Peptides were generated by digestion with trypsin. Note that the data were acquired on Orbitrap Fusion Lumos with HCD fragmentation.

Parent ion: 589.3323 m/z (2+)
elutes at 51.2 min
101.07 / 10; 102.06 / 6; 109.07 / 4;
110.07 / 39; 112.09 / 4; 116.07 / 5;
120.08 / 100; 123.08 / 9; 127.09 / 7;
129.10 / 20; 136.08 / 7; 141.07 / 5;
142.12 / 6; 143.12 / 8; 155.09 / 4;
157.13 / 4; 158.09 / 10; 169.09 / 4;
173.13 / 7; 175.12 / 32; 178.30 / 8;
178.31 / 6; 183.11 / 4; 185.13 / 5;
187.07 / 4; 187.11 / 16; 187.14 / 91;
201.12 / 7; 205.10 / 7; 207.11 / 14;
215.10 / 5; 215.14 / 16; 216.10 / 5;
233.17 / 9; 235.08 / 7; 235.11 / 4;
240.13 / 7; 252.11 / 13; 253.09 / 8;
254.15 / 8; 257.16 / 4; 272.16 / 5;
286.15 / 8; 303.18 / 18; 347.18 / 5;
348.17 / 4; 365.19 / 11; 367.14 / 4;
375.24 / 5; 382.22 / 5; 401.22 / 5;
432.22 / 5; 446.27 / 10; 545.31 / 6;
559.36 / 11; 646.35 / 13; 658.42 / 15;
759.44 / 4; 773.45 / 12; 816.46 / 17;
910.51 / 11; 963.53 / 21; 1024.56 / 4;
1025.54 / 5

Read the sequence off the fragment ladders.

At charge 2+, a precursor m/z of 589.3323 gives a neutral mass of 1176.650 Da.

y ladder, read from the C-terminal end, beginning with water plus a proton (19.018):
y1 175.12: +156.10 = R
y2 303.18: +128.06 = Q
y3 432.22: +129.04 = E
y4 545.31: +113.09 = L/I
y5 646.35: +101.04 = T
y6 759.44: +113.09 = L/I
y7 816.46: +57.02 = G
y8 963.53: +147.07 = F
Difference between MH+ and the last y ion: 214.13 = possibly L/I + T (order not shown)

Putting the steps together: {214.13}FGLTLEQR. This is not a full sequence. Leu and Ile weigh the same, so both are written L.

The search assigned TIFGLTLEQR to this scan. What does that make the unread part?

The gap of 214.13 is TI, calculated 214.132.
Calculated mass 1176.650 Da; observed 1176.650 Da.

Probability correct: 0.99
Ions assigned: 101.07 (immonium Q) | 102.06 (immonium E) | 112.09 (immonium R-NH3) | 120.08 (immonium F) | 158.09 (y1-NH3) | 175.12 (y1) | 187.14 (a2) | 205.10 (internal FG) | 215.14 (b2) | 254.15 (internal GLT-H2O) | 272.16 (internal GLT) | 286.15 (y2-NH3) | 303.18 (y2) | 401.22 (b4-H2O) | 432.22 (y3) | 545.31 (y4) | 646.35 (y5) | 759.44 (y6) | 816.46 (y7) | 963.53 (y8)